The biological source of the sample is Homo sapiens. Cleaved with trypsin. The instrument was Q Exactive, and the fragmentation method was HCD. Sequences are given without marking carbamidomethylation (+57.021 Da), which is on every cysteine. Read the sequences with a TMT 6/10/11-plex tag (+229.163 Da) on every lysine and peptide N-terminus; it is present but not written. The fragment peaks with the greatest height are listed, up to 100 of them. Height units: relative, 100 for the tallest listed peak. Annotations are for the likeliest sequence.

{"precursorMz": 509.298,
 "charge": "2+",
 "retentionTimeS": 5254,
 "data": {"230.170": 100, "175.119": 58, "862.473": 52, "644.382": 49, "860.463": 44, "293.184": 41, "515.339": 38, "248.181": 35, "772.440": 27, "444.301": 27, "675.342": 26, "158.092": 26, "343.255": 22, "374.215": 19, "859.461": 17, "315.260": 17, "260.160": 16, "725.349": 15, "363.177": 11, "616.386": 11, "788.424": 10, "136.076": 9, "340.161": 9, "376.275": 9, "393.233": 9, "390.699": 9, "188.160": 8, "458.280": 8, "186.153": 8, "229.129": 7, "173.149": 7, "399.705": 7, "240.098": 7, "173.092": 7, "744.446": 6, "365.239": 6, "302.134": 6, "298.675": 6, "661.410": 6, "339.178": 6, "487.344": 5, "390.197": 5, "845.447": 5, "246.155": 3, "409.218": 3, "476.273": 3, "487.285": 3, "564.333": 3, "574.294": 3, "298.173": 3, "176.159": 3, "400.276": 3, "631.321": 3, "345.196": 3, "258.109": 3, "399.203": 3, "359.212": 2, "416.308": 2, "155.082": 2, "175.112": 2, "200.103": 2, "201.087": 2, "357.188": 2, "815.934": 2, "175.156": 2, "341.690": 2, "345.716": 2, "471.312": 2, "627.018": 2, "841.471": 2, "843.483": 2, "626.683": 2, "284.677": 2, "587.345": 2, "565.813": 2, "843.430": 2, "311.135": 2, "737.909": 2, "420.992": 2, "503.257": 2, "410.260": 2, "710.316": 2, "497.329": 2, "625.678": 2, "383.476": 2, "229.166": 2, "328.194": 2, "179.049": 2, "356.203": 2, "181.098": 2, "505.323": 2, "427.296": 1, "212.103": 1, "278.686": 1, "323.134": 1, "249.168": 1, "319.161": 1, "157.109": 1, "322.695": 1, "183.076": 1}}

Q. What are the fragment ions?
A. 175.119 = y1+ | 246.155 = y2+ | 374.215 = y3+ | 503.257 = y4+ | 574.294 = y5+ | 675.342 = y6+ | 343.255 = b1+ | 444.301 = b2+ | 515.339 = b3+ | 644.382 = b4+ | 772.440 = b5+ | 843.483 = b6+ | 157.109 = y1-H2O+ | 158.092 = y1-NH3+ | 229.129 = y2-NH3+ | 356.203 = y3-H2O+ | 357.188 = y3-NH3+ | 497.329 = b3-H2O+ | 315.260 = a1+ | 416.308 = a2+ | 487.344 = a3+ | 616.386 = a4+ | 744.446 = a5+ | 302.134 = int. TAE | 230.170 = whole tag

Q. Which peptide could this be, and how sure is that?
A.
1. LTAEQAR	0.99

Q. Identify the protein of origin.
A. Laminin subunit alpha-5 (LAMA5, O15230), residues 1175 to 1181.

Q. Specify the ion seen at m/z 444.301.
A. It is b2+ at m/z 444.301: the first 2 residues (LT), charge 1+.

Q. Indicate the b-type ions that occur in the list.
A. b1, b2, b3, b4, b5 and b6.